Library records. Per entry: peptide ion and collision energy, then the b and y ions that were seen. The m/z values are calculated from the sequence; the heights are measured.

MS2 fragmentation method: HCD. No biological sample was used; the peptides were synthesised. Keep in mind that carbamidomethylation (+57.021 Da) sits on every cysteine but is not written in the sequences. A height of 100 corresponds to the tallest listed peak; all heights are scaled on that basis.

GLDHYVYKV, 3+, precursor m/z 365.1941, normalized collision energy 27
| 118.0863 | 31 | <y1>;
| 171.1128 | 19 | <b2>;
| 246.1812 | 31 | <y2>;
| 404.7213 | 18 | <y6++>;
| 409.2445 | 31 | <y3>;
| 462.2347 | 100 | <y7++>;
| 508.3130 | 11 | <y4>;
| 518.7767 | 6 | <y8++>;
| 586.2620 | 5 | <b5>;
| 671.3763 | 30 | <y5>;
| 685.3304 | 5 | <b6>

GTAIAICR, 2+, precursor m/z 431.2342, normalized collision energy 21
| 159.0764 | 11 | <b2>;
| 175.1190 | 2 | <y1>;
| 230.1135 | 14 | <b3>;
| 260.1390 | 3 | <y4++>;
| 316.6811 | 9 | <y5++>;
| 335.1496 | 8 | <y2>;
| 343.1976 | 12 | <b4>;
| 352.1996 | 9 | <y6++>;
| 414.2347 | 5 | <b5>;
| 448.2337 | 33 | <y3>;
| 519.2708 | 100 | <y4>;
| 632.3549 | 35 | <y5>;
| 703.3920 | 31 | <y6>

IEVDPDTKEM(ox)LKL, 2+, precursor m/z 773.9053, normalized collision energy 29
| 243.1339 | 100 | <b2>;
| 260.1969 | 11 | <y2>;
| 342.2024 | 10 | <b3>;
| 373.2809 | 3 | <y3>;
| 457.2293 | 21 | <b4>;
| 520.3163 | 2 | <y4>;
| 545.7943 | 40 | <y9++>;
| 554.2820 | 1 | <b5>;
| 603.3077 | 11 | <y10++>;
| 644.3105 | 2 | <b11++>;
| 649.3589 | 4 | <y5>;
| 652.8420 | 16 | <y11++>;
| 708.3580 | 7 | <b12++>;
| 717.3632 | 13 | <y12++>;
| 777.4539 | 3 | <y6>;
| 878.5016 | 7 | <y7>;
| 993.5285 | 3 | <y8>;
| 1090.5813 | 40 | <y9>;
| 1205.6083 | 15 | <y10>;
| 1287.6136 | 6 | <b11>;
| 1304.6766 | 11 | <y11>;
| 1433.7192 | 1 | <y12>

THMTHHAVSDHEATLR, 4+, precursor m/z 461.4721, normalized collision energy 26
| 175.1190 | 17 | <y1>;
| 239.1139 | 40 | <b2>;
| 363.6983 | 31 | <y6++>;
| 370.1544 | 14 | <b3>;
| 373.1636 | 29 | <b6++>;
| 389.2507 | 20 | <y3>;
| 408.6821 | 17 | <b7++>;
| 412.5424 | 66 | <y11+++>;
| 418.8526 | 29 | <b11+++>;
| 421.2118 | 6 | <y7++>;
| 458.2287 | 29 | <y12+++>;
| 460.2878 | 71 | <y4>;
| 461.8668 | 31 | <b12+++>;
| 464.7278 | 20 | <y8++>;
| 514.2620 | 34 | <y9++>;
| 535.5914 | 100 | <y14+++>;
| 549.7805 | 54 | <y10++>;
| 559.2458 | 43 | <b10++>;
| 589.3304 | 49 | <y5>;
| 608.2609 | 14 | <b5>;
| 618.3100 | 29 | <y11++>;
| 928.4483 | 9 | <y8>

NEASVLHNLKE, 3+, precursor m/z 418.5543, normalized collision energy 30
| 148.0604 | 47 | <y1>;
| 244.0928 | 24 | <b2>;
| 276.1554 | 34 | <y2>;
| 315.1299 | 4 | <b3>;
| 320.6743 | 36 | <y5++>;
| 377.2163 | 100 | <y6++>;
| 389.2395 | 8 | <y3>;
| 426.7505 | 35 | <y7++>;
| 470.2665 | 74 | <y8++>;
| 503.2824 | 32 | <y4>;
| 505.7851 | 34 | <y9++>;
| 570.3064 | 2 | <y10++>;
| 640.3413 | 43 | <y5>;
| 753.4254 | 25 | <y6>;
| 852.4938 | 5 | <y7>;
| 939.5258 | 4 | <y8>

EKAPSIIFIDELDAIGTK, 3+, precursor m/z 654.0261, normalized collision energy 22
| 147.1128 | 2 | <y1>;
| 248.1605 | 2 | <y2>;
| 258.1448 | 1 | <b2>;
| 305.1819 | 27 | <y3>;
| 329.1819 | 1 | <b3>;
| 370.2211 | 11 | <b7++>;
| 418.2660 | 8 | <y4>;
| 423.7320 | 1 | <y8++>;
| 443.7553 | 35 | <b8++>;
| 481.2455 | 6 | <y9++>;
| 489.3031 | 8 | <y5>;
| 500.2973 | 18 | <b9++>;
| 537.7875 | 22 | <y10++>;
| 557.8108 | 10 | <b10++>;
| 604.3301 | 33 | <y6>;
| 611.3217 | 24 | <y11++>;
| 622.3321 | 13 | <b11++>;
| 626.3508 | 23 | <b6>;
| 667.8638 | 5 | <y12++>;
| 678.8741 | 6 | <b12++>;
| 717.4141 | 31 | <y7>;
| 736.3876 | 4 | <b13++>;
| 739.4349 | 31 | <b7>;
| 771.9061 | 9 | <b14++>;
| 816.4482 | 1 | <y15++>;
| 828.4482 | 7 | <b15++>;
| 846.4567 | 25 | <y8>;
| 886.5033 | 41 | <b8>;
| 961.4836 | 100 | <y9>;
| 999.5873 | 6 | <b9>;
| 1074.5677 | 29 | <y10>;
| 1114.6143 | 2 | <b10>;
| 1221.6361 | 19 | <y11>;
| 1243.6569 | 5 | <b11>

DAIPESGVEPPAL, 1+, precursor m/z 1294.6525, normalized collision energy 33
| 203.1390 | 1 | <y2>;
| 300.1554 | 1 | <b3>;
| 300.1918 | 19 | <y3>;
| 397.2445 | 100 | <y4>;
| 526.2871 | 1 | <y5>;
| 769.3727 | 1 | <b8>;
| 995.5044 | 2 | <y10>